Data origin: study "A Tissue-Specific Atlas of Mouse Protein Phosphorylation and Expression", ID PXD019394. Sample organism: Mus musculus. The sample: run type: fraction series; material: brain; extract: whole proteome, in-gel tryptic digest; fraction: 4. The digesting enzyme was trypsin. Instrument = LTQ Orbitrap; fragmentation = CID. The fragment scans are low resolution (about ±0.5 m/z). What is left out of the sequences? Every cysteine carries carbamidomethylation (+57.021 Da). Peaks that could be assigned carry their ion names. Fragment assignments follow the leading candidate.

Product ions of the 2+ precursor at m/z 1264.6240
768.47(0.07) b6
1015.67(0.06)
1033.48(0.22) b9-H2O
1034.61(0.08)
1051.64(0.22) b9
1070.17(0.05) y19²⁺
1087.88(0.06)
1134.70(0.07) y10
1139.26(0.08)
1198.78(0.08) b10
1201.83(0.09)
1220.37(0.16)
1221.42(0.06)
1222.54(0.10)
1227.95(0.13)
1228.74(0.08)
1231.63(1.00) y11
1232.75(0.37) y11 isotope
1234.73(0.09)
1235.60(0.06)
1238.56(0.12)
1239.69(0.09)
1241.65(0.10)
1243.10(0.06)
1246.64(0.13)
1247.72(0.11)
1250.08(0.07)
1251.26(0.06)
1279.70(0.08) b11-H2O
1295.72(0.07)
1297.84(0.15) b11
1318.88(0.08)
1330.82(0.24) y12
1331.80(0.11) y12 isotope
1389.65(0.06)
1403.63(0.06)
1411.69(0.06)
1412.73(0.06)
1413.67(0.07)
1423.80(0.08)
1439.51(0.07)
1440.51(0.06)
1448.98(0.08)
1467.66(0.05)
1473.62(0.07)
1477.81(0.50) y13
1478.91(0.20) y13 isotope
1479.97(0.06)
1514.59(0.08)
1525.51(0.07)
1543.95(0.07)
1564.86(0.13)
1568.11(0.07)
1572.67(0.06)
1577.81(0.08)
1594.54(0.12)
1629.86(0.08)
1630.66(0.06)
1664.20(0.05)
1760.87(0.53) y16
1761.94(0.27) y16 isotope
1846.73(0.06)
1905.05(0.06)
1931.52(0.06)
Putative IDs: {"IFEACFPSVFVPDVEEEVSSLK": 0.90}
PTMs: only the fixed ones | Theoretical neutral mass: 2527.2192 Da | Matched intensity: 52% | Cleavages seen: 6 of 21 | Protein: Aftiphilin (Aftph, Q80WT5) | Organism: Mus musculus | Order taken from the database: I1-E3, A4-F6, P7-V9, D13-K22